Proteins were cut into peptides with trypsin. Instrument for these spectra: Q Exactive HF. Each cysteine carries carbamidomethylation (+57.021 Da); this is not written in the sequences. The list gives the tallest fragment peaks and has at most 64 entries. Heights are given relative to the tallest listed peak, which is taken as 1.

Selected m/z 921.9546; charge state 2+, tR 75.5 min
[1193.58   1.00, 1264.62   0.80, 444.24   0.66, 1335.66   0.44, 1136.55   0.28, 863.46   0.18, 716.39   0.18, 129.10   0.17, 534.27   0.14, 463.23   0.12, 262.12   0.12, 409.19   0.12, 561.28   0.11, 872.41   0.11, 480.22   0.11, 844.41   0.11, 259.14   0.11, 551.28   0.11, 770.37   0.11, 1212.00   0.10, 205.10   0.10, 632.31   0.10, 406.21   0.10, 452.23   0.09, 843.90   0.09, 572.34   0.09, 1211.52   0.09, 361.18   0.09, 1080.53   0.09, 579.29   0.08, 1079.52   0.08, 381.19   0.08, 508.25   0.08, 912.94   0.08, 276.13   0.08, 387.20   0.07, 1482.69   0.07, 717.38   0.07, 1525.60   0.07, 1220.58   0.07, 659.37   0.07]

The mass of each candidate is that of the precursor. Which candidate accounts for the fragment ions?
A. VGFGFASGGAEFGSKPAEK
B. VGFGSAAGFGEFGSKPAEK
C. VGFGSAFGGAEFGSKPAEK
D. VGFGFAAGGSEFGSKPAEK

(D)

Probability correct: 0.99
Marked peaks:
y12	1193.58
y13	1264.62
y4	444.24
y14	1335.66
y11	1136.55
y8	863.46
y7	716.39
a2	129.10
int(GFG)	262.12
int(GFGF)	409.19
b6-H2O	561.28
y18++	872.41
y17++ iso1	844.41
y16++	770.37
int(GF)	205.10
b7-H2O	632.31
y17++	843.90
y5	572.34
b4	361.18
b6	579.29
b5	508.25
prec-H2O++	912.94
int(GFA)	276.13
y6	659.37